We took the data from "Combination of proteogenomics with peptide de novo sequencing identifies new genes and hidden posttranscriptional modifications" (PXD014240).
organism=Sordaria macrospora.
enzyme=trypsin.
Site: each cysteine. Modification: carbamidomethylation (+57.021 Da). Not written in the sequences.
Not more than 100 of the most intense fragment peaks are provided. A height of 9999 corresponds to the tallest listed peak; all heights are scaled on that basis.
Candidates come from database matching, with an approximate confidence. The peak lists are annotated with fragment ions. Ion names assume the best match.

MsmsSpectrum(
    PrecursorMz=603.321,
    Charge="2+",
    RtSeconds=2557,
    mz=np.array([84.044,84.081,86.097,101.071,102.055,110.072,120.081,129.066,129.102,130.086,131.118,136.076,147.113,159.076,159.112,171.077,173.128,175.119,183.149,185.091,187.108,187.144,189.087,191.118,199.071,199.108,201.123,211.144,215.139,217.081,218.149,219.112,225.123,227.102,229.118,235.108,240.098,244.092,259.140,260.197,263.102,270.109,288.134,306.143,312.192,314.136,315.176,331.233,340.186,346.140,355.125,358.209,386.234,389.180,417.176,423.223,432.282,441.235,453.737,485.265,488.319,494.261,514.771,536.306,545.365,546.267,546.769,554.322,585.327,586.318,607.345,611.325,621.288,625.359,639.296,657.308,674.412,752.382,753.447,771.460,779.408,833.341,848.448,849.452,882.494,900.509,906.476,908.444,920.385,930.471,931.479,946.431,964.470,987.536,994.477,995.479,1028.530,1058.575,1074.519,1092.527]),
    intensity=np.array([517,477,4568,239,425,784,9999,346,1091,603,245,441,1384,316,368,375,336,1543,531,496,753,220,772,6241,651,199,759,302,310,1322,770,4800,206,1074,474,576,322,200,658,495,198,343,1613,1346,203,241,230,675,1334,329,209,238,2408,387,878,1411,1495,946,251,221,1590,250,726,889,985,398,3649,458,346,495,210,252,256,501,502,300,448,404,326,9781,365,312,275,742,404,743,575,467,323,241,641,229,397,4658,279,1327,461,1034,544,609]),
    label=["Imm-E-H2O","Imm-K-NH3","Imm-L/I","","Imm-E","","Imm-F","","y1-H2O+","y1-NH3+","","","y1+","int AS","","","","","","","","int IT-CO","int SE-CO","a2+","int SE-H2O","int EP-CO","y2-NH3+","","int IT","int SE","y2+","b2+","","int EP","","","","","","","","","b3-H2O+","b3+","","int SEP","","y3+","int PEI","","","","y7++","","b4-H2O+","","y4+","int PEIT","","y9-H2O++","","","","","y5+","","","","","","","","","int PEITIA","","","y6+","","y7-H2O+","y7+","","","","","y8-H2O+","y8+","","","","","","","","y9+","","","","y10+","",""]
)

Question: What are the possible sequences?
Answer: {"FASEPEITIAK": "probable"}

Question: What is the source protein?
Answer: protein disulfide-isomerase (SMACR_02589, A0A8S8ZYZ5), residues 132 to 142.

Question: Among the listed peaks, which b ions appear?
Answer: b2 and b3.